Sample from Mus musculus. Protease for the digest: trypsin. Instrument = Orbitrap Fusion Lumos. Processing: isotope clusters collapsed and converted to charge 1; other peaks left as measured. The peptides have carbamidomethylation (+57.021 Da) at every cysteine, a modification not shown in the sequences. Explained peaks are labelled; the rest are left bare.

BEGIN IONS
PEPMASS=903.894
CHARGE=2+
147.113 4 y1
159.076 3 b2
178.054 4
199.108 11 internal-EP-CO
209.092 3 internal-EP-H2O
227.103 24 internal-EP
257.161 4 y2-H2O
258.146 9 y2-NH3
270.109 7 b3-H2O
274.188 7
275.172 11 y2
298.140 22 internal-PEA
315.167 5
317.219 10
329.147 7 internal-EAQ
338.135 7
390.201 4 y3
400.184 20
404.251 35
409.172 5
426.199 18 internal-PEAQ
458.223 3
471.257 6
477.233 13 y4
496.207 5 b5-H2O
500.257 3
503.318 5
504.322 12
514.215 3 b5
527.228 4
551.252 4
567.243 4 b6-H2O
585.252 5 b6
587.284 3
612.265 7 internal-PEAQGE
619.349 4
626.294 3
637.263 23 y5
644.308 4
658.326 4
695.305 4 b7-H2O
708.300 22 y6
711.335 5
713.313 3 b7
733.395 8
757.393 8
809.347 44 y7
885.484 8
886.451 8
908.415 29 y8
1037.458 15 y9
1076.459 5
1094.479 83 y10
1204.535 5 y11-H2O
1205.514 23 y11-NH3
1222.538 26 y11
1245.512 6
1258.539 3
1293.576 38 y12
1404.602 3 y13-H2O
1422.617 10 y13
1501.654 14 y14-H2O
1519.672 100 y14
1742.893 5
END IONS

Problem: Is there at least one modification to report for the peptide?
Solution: Nope.

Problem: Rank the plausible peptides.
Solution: ASEPEAQGEVTACSDQK (confidence 0.99)

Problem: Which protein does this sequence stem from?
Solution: ATP-dependent RNA helicase DDX24 (Ddx24, Q9ESV0), residues 122 to 138.

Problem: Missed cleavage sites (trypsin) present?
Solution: No site was missed.

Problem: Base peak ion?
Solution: Assignment for m/z 1519.672: y14, i.e. the last 14 residues (PEAQGEVTACSDQK), charge 1+.

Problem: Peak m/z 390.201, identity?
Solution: The ion at m/z 390.201 is y3, corresponding to the last 3 residues (DQK), charge 1+.